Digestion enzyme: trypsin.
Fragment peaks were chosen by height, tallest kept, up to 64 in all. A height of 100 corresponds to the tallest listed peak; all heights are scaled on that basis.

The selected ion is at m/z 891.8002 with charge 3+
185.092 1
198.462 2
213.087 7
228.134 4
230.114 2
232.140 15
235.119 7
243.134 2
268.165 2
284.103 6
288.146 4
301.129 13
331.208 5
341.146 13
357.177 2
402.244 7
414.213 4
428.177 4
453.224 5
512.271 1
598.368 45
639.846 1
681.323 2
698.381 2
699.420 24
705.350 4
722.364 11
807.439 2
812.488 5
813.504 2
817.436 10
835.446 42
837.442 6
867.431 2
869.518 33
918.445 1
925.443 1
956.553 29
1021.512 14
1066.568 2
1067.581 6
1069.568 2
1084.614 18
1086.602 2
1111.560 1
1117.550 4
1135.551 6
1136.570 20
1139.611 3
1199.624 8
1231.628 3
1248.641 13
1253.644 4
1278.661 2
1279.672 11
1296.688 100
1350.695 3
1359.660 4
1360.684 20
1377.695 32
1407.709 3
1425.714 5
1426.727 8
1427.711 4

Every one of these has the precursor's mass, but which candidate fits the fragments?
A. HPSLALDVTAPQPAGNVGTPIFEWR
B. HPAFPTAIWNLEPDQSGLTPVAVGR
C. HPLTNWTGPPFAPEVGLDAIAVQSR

Candidate B. Compare the matched b and y ions: 2 for A, 21 for B and 2 for C.

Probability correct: 99%
Identified fragments: [(185.09, "int(PD-CO)"), (213.09, "int(PD)"), (228.13, "int(NL)"), (232.14, "y2"), (235.12, "b2"), (243.13, "int(LE)"), (268.17, "int(PVA)"), (288.15, "b3-H2O"), (301.13, "int(WN)"), (331.21, "y3"), (341.15, "int(PDQ)"), (357.18, "int(NLE)"), (402.24, "y4"), (414.21, "int(IWN)"), (428.18, "int(PDQS)"), (453.22, "b4"), (598.37, "y6"), (639.85, "y13-H2O²⁺"), (699.42, "y7"), (722.36, "b7"), (812.49, "y8"), (817.44, "b8-H2O"), (835.45, "b8"), (869.52, "y9"), (956.55, "y10"), (1021.51, "b9"), (1067.58, "y11-NH3"), (1084.61, "y11"), (1117.55, "b10-H2O"), (1135.55, "b10"), (1136.57, "b21²⁺"), (1199.62, "y12"), (1231.63, "b11-NH3"), (1248.64, "b11"), (1278.66, "y13-H2O"), (1279.67, "y13-NH3"), (1296.69, "y13"), (1360.68, "b12-NH3"), (1377.70, "b12"), (1407.71, "y14-H2O"), (1425.71, "y14"), (1426.73, "y14+i")]